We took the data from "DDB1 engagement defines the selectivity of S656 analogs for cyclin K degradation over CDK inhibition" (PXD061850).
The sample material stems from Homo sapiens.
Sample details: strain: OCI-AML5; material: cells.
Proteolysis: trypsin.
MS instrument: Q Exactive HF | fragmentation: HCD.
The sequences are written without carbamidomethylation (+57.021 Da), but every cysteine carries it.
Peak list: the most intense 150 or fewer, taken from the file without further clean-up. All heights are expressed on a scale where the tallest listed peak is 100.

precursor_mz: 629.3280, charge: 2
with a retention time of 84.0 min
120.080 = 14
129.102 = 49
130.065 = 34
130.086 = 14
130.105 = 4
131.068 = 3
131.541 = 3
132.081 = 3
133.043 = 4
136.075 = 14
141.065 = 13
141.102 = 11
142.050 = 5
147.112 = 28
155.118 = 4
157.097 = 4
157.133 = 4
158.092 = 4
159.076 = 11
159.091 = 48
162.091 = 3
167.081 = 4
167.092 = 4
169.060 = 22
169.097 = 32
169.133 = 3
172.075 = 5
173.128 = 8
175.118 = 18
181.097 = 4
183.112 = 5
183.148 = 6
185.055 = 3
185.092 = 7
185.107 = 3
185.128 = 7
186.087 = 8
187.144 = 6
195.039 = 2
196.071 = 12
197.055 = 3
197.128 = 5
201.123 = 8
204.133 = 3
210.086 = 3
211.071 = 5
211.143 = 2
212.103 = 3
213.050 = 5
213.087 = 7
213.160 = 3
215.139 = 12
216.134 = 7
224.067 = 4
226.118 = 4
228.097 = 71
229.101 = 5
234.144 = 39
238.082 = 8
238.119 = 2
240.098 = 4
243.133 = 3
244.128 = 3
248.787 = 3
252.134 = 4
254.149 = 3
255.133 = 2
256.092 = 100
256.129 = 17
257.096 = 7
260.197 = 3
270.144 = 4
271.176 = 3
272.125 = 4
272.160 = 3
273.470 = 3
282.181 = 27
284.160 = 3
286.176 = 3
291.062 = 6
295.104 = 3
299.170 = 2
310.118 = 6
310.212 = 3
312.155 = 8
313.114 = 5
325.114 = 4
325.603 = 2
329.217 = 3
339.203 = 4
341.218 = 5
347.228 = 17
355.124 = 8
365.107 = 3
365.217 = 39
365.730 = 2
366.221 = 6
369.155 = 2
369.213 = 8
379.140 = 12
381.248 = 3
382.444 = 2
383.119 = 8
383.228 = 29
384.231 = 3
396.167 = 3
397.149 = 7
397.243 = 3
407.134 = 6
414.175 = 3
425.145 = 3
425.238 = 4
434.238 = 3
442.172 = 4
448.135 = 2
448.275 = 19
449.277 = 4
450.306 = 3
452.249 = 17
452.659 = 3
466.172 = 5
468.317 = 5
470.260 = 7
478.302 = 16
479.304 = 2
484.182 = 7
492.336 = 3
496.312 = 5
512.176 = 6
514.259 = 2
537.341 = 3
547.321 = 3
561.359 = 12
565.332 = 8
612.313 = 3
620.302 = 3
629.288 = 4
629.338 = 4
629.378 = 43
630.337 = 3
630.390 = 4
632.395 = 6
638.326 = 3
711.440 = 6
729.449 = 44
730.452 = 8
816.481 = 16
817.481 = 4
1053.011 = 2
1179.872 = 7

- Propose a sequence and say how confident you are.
  1. (+26.02)-DNWSPALTISK, probability 0.85

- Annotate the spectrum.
  y1	147.112
y2	234.144
y3	347.228
y4	448.275
y5	561.359
y6	632.395
y7	729.449
y8	816.481
b1	142.050
b2	256.092
b3	442.172
y1-H2O	129.102
y1-NH3	130.086
y2-H2O	216.134
y3-H2O	329.217
y7-H2O	711.440
b2-H2O	238.082
b3-NH3	425.145
b4-NH3	512.176
a2	228.097
a3	414.175
internal-SPA-H2O	238.119
internal-SPA	256.129
internal-PAL	282.181
internal-ALT	286.176
internal-SPAL	369.213
internal-PALT	383.228
internal-PALTI	496.312
W immonium	159.091
y1-H2O isotope	130.105
a2 isotope	229.101
b2 isotope	257.096
internal-PALT isotope	384.231
y4 isotope	449.277
y7 isotope	730.452
y8 isotope	817.481

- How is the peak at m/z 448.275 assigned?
  Peak m/z 448.275 -> y4: the last 4 residues (TISK), charge 1+.

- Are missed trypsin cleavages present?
  No.

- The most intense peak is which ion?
  m/z: 256.092 | Ion: b2 | Description: the first 2 residues (DN), charge 1+